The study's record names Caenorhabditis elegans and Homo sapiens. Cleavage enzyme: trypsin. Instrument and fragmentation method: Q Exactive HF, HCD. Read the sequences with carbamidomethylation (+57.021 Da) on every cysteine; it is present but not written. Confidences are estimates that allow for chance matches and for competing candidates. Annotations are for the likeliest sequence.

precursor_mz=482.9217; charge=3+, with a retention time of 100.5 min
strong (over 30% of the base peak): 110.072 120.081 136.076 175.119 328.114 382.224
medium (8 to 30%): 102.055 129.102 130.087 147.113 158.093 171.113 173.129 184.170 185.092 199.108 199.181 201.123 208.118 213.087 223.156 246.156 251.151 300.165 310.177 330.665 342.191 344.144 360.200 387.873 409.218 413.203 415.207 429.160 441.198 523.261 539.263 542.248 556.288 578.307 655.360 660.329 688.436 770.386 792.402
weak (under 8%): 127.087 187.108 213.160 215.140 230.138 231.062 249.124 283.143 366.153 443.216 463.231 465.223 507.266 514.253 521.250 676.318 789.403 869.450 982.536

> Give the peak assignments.
120.081: Imm-F | 110.072: Imm-H | 175.119: y1 | 136.076: Imm-Y | 556.288: y4 | 409.218: y3 | 246.156: y2 | 300.165: a3 | 158.093: y1-NH3 | 655.360: y5 | 578.307: b5 | 770.386: y6 | 251.151: int. HL | 792.402: b7 | 539.263: y4-NH3 | 223.156: int. HL-CO | 366.153: int. NNH | 465.223: b4 | 982.536: y8 | 869.450: y7 | 213.160: int. LV

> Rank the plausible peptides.
1) VNNHLVDVFYAR: near certain

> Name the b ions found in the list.
b4, b5 and b7.

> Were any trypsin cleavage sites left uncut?
There are none.

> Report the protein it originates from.
Nucleolin homolog 1 (nucl-1, O45181, Caenorhabditis elegans), residues 701 to 712.